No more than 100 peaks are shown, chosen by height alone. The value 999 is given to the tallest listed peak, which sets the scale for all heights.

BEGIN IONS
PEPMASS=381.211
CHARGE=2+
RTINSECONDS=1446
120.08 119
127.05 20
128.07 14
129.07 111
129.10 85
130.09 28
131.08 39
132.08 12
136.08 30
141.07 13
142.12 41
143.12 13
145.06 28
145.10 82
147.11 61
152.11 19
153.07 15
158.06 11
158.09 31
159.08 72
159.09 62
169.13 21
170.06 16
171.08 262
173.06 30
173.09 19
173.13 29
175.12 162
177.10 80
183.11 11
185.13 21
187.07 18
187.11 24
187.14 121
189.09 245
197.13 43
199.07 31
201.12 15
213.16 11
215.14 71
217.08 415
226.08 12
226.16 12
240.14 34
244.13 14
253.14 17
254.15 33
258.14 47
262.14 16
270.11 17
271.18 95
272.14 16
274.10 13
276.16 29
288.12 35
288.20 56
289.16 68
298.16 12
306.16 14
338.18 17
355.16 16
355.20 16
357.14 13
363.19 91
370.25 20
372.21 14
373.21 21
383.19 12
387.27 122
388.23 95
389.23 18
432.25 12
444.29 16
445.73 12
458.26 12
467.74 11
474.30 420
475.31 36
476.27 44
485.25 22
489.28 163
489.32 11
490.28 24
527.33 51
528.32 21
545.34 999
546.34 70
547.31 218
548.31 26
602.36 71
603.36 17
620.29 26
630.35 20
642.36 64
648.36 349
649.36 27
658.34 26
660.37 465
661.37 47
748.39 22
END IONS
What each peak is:
175.12: y1 +R
288.20: y2 +L
387.27: y3 +V
474.30: y4 +S
545.34: y5 +A
660.37: y6 +D
217.08: b2 +TD
288.12: b3 +A
158.09: y1-17
271.18: y2-17
370.25: y3-17
527.33: y5-18
528.32: y5-17
642.36: y6-18
199.07: b2-18
270.11: b3-18
357.14: b4-18
189.09: a2
372.21: prec-18(2+)
131.08: int(AS-28)
141.07: int(AS-18)
159.08: int(AS)
187.07: int(DA)
187.11: int(SV)
213.16: int(VL)
240.14: int(ASV-18)
258.14: int(ASV)
274.10: int(DAS)
475.31: y4 iso1
546.34: y5 iso1
661.37: y6 iso1
Putative peptide: TDASVLR (99%)
Modifications: none; Theoretical neutral mass: 760.4079 Da; Explained intensity: 54%; Bond coverage: 6 of 6; Protein match: Zeta-carotene desaturase (CHLRE_07g314150v5, A8I647); Location: 289-295; Organism: Chlamydomonas reinhardtii; Observed mass: 760.407 Da; Order taken from the database: none

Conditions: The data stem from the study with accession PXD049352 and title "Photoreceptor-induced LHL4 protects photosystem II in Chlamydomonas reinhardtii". The sample was sourced from Chlamydomonas reinhardtii. Cleavage enzyme: trypsin. Data acquired on Orbitrap Exploris 480.